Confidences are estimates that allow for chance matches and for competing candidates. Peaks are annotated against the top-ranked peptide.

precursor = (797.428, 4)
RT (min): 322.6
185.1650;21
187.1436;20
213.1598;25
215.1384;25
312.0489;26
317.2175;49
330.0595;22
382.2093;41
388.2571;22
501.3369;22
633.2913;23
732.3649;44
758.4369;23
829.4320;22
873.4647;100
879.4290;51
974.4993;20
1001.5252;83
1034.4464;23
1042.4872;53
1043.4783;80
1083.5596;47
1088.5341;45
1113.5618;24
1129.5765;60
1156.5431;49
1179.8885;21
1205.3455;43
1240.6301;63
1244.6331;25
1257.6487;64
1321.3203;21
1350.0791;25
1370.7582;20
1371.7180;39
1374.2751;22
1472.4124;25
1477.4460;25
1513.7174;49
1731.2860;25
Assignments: a2+ = 187.1436 | b2+ = 215.1384 | y3+ = 317.2175 | y4+ = 388.2571 | y5+ = 501.3369 | y7+ = 758.4369 | y8+ = 873.4647 | y9+ = 1001.5252 | b11-H2O+ = 1083.5596 | y10+ = 1129.5765 | y11-NH3+ = 1240.6301 | y11+ = 1257.6487
Best candidate: LTAQVASLTSELTTLNATIQQQDQELAGLK at M+1
How sure: about even
Competing matches: LTAQVASLTSELTTLN(deam)ATIQQQDQELAGLK (less likely)
Source protein: Nuclear mitotic apparatus protein 1 (NUMA1, Q14980)

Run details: This one is from Homo sapiens. The sample: material: cell lysate tryptic digest; method: 1D RP UHPLC-MS/MS, 360 min gradient. For digestion, trypsin was used. Fragmentation by HCD.